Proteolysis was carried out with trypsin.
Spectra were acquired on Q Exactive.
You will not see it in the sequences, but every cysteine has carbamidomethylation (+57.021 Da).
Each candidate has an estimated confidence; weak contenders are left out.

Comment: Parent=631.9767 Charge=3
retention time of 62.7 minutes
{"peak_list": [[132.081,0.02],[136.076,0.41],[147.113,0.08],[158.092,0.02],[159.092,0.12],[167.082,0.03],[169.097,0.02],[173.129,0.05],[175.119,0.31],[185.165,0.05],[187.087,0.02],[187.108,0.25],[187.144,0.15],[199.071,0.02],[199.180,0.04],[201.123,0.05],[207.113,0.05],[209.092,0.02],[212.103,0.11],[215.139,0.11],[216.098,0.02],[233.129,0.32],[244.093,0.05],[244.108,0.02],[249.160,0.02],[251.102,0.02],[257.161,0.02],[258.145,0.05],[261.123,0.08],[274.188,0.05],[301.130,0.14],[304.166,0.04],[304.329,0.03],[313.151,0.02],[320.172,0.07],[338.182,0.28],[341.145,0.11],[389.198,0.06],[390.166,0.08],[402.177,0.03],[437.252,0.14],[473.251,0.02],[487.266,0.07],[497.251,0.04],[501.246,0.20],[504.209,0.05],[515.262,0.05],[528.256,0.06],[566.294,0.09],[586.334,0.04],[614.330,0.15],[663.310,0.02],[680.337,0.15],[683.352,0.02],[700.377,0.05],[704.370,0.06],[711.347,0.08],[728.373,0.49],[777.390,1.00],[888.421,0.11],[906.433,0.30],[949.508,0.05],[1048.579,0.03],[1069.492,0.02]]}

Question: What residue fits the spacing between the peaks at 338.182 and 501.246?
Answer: A difference of 163.064 is observed; it matches tyrosine (Y), residue mass 163.063.

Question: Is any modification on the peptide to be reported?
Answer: No modifications to list.

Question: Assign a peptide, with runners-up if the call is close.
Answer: SLHYINPYEPNEYVR
Estimated probability: 99%
Could also be: none in contention

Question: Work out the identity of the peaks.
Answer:
136.076 Y immonium
158.092 y1-NH3
173.129 a2
175.119 y1
201.123 b2
212.103 int(NP)
216.098 int(NE-CO)
233.129 int(PY-CO)
244.093 int(NE)
257.161 y2-NH3
261.123 int(PY)
274.188 y2
301.130 int(HY)
320.172 b3-H2O
338.182 b3
341.145 int(EPN)
389.198 y6++
390.166 int(PYE)
437.252 y3
473.251 a4
501.246 b4
504.209 int(NPYE)
528.256 int(HYIN)
566.294 y4
586.334 a5
614.330 b5
663.310 y5-NH3
680.337 y5
700.377 a6
711.347 b6-NH3
728.373 b6
777.390 y6
888.421 y7-H2O
906.433 y7
1069.492 y8